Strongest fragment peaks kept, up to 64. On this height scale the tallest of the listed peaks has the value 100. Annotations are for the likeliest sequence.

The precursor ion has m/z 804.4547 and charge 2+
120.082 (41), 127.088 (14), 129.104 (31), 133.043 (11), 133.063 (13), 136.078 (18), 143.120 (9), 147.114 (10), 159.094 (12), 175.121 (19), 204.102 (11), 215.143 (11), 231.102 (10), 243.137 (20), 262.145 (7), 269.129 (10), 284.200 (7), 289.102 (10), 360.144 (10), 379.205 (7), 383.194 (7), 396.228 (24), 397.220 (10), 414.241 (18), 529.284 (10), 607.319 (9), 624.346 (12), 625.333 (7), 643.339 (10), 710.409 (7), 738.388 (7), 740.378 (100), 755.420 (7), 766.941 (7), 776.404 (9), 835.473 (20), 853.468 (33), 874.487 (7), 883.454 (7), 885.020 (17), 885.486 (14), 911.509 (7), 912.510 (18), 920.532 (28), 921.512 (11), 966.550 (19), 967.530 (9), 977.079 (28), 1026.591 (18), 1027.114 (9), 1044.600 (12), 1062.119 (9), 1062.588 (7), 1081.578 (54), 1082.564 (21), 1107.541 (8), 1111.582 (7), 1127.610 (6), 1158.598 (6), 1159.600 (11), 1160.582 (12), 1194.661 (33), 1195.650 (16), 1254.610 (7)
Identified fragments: 175.121 y1 | 529.284 y4 | 740.378 y6 | 853.468 y7 | 966.550 y8 | 1081.578 y9 | 1194.661 y10 | 243.137 b2 | 414.241 b3 | 396.228 b3-18 | 624.346 b5-18 | 625.333 b5-17 | 1062.588 b9-17 | 215.143 a2
Best hit: ELK(carb)IDIIPNPQER
ID confidence: 0.90
Lower-ranked matches: n/a
Mods: carbamylation on K3; Molecular formula: C70H118N20O23; Explained intensity: 37%; Bond coverage: 8 of 12; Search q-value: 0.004; Neutral mass: 1606.895 Da

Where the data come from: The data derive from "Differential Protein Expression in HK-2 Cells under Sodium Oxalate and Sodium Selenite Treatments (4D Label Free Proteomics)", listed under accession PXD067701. This sample is of Homo sapiens origin. The sample: strain: HK-2; material: cells. Digested with trypsin. Acquisition: HCD on Q Exactive.